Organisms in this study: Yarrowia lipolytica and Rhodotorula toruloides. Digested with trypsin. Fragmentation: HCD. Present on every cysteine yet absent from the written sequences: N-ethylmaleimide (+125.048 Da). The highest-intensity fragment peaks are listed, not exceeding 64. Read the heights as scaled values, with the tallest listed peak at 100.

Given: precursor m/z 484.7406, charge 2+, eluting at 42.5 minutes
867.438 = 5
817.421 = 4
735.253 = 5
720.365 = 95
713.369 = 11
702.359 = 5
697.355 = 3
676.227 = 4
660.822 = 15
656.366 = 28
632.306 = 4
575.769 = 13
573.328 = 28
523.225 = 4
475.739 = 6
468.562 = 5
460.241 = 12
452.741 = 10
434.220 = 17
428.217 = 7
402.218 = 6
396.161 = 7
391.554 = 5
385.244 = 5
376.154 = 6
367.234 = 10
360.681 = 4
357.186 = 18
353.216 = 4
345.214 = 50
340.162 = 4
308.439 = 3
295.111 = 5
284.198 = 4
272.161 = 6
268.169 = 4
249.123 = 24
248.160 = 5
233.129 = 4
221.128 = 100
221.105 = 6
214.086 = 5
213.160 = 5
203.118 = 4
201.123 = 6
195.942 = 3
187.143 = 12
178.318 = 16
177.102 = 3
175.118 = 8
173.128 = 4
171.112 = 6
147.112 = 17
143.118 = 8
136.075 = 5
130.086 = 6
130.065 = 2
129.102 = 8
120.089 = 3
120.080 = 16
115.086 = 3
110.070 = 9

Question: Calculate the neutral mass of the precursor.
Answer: It comes to 967.467 Da, via (m/z − 1.00728) × 2.

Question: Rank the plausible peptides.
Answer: TFM(ox)IDPTK [0.99]

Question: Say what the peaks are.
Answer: imm. F at 120.08, y1-H2O at 129.10, y1-NH3 at 130.09, y1 at 147.11, a2 at 221.13, y2 at 248.16, b2 at 249.12, internal FM(ox) at 295.11, y3 at 345.21, y6++ at 360.68, internal M(ox)ID at 376.15, b3 at 396.16, y7-CH4SO++ at 402.22, y7++ at 434.22, p-CH4SO++ at 452.74, y4 at 460.24, p-H2O++ at 475.74, internal FM(ox)ID at 523.23, y5 at 573.33, y6-CH4SO at 656.37, y6-H2O at 702.36, y6 at 720.37, y7 at 867.44

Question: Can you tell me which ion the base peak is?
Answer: At m/z 221.128: a2, corresponding to the first 2 residues (TF), charge 1+, minus CO.

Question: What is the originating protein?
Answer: FACT complex subunit (RHTO0S_18e02564g, A0A061BF29, Rhodotorula toruloides), residues 298 to 305 (shared; other genes: 1).